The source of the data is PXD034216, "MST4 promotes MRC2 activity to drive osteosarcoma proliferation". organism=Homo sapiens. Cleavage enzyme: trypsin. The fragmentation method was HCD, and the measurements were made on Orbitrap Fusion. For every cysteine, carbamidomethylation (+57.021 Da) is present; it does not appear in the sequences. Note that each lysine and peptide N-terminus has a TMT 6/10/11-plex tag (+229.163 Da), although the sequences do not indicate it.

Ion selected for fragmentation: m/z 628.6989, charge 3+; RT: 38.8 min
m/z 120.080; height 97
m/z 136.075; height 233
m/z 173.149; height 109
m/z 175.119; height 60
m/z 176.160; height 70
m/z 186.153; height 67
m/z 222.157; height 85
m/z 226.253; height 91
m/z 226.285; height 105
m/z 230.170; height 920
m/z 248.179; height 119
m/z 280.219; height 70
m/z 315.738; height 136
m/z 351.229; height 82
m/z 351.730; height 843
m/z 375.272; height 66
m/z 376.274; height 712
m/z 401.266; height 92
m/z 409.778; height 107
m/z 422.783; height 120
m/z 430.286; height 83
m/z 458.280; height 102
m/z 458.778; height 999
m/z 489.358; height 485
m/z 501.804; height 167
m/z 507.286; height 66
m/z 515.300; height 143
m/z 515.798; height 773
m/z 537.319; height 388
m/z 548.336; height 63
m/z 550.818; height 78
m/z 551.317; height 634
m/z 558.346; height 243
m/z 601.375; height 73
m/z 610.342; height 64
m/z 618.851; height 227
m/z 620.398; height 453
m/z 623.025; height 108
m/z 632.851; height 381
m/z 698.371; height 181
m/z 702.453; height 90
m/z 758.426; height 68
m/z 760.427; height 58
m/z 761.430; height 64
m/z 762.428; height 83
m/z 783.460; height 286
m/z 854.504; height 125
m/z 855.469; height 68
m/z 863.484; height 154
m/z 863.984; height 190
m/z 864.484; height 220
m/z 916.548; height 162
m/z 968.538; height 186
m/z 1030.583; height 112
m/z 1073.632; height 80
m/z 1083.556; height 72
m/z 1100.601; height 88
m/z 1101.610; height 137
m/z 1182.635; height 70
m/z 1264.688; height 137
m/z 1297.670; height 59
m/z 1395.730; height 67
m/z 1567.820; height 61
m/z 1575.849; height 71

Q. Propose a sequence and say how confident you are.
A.
1) KDVDNAYMIK [99%]

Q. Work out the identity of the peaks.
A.
ion	m/z
b4(2+)	458.778
whole tag	230.170
b2(2+)	351.730
b5(2+)	515.798
y1	376.274
b6(2+)	551.317
y2	489.358
y3	620.398
b7(2+)	632.851
y4	783.460
immonium Y	136.075
y6	968.538
b8(2+)	698.371
b4	916.548
b7	1264.688
y5	854.504
b5	1030.583
parent-17(3+)	623.025
b3(2+)	401.266
b2	702.453
y8	1182.635
b8	1395.730
b5-17(2+)	507.286
y9	1297.670

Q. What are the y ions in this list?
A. y1, y2, y3, y4, y5, y6, y8 and y9.

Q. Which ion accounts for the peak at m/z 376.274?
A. m/z 376.274 is identified as y1, representing the last residue (K), charge 1+.